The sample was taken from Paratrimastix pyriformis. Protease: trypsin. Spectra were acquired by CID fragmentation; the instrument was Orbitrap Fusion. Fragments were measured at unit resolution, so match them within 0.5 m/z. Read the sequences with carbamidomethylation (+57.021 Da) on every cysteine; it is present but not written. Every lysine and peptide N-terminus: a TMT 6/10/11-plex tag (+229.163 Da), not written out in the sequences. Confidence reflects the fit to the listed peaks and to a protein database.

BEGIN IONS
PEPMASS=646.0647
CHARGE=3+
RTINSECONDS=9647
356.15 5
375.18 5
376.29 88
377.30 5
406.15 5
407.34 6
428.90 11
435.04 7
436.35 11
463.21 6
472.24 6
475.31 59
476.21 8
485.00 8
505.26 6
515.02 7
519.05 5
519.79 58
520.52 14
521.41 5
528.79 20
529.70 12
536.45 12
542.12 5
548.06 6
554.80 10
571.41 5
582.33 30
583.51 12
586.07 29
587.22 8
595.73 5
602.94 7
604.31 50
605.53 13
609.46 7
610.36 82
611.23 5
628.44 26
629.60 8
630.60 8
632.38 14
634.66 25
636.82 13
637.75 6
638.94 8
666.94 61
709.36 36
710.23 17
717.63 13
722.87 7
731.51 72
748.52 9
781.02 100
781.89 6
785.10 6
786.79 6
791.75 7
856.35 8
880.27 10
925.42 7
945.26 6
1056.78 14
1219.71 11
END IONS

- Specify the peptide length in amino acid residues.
  It has 13 residues.

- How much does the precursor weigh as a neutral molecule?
  1935.172 Da; that is (m/z − 1.00728) times 3.

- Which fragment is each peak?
  376.29 y1, 475.31 y2, 604.31 y3, 717.63 y4, 571.41 b3, 856.35 b6, 428.90 b6++, 1056.78 b8, 528.79 b8++, 1219.71 b9, 610.36 b9++, 666.94 b10++, 731.51 b11++, 781.02 b12++, 519.79 b8-H2O++, 377.30 y1 M+1, 476.21 y2 M+1

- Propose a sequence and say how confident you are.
  IEVTLASLYLEVK (99%)

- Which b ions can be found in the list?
  b3, b6, b8, b9, b10, b11 and b12.

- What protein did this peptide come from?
  26S proteasome non-ATPase regulatory subunit 11 (PAPYR_1388, A0ABQ8UUI3), residues 94 to 106.

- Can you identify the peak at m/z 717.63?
  The identity of the m/z 717.63 peak is y4: the last 4 residues (LEVK), charge 1+.